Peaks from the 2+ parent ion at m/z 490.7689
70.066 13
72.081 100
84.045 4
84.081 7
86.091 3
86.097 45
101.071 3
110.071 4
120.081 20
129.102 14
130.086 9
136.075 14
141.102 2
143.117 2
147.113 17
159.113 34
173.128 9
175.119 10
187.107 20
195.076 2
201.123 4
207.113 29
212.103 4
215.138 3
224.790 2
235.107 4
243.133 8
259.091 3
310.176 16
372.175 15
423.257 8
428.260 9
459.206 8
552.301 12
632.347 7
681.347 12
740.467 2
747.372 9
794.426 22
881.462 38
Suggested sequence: VSLEELYK
Match probability: 99%
Mass error: +0.6 ppm
Matched intensity: 77%
Bonds covered: 7 of 7
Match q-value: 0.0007
Neutral mass: 979.523 Da
Matched peaks:
70.066 13 none
72.081 100 immonium V
84.045 4 immonium E-H2O
84.081 7 immonium K-NH3
86.091 3 none
86.097 45 immonium L/I
101.071 3 none
110.071 4 none
120.081 20 none
129.102 14 y1-H2O
130.086 9 y1-NH3
136.075 14 immonium Y
141.102 2 none
143.117 2 none
147.113 17 y1
159.113 34 a2
173.128 9 internal SL-CO
175.119 10 none
187.107 20 b2
195.076 2 none
201.123 4 internal SL
207.113 29 none
212.103 4 none
215.138 3 internal LE-CO
224.790 2 none
235.107 4 none
243.133 8 internal LE
259.091 3 internal EE
310.176 16 y2
372.175 15 internal LEE
423.257 8 y3
428.260 9 none
459.206 8 internal SLEE
552.301 12 y4
632.347 7 none
681.347 12 y5
740.467 2 none
747.372 9 none
794.426 22 y6
881.462 38 y7

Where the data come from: Species sampled: Verticillium dahliae JR2. Recorded for this sample: strain: JR2; material: mycelium; medium: simulated xylem medium; time: 2 days; extract: GFP pull-down eluate. Proteins were cut into peptides with trypsin. Recorded on Q Exactive HF. Peaks come from MaxQuant's processed lists, in which most multiply charged fragments are given as 1+.